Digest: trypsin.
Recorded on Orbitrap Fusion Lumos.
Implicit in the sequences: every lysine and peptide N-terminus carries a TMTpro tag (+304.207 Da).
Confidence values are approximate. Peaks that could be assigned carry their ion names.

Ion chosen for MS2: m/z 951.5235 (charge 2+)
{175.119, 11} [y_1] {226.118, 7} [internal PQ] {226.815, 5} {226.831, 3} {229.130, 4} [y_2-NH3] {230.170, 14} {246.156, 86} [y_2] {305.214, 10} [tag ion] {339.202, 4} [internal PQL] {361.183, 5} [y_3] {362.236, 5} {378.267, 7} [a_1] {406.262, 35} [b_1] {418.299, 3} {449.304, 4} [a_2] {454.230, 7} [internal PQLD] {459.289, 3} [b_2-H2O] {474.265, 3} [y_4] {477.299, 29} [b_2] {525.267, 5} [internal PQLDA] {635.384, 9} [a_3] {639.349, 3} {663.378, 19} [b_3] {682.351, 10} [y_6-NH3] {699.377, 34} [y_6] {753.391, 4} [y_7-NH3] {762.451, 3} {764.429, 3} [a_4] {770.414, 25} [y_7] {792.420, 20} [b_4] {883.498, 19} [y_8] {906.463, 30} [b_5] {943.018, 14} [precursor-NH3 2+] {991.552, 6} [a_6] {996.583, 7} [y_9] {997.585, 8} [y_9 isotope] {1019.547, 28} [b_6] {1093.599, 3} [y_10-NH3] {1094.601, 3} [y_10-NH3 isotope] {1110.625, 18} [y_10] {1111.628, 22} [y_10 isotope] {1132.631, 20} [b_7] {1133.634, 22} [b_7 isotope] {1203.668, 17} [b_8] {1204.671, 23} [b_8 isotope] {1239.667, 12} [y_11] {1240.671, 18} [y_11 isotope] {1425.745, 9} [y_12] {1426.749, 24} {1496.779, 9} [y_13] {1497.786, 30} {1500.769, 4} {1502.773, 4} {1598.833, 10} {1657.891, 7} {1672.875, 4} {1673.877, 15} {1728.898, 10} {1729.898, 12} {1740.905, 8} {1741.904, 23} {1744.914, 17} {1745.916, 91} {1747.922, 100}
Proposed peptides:
1. TAWENIIAPQLDAR: confident, 99%
Modifications: only the fixed ones
Theoretical neutral mass: 1901.0332 Da
Precursor error: -0.4 ppm
Matched intensity: 62%
Cleavages seen: 12 of 13
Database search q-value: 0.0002
Precursor neutral mass: 1901.032 Da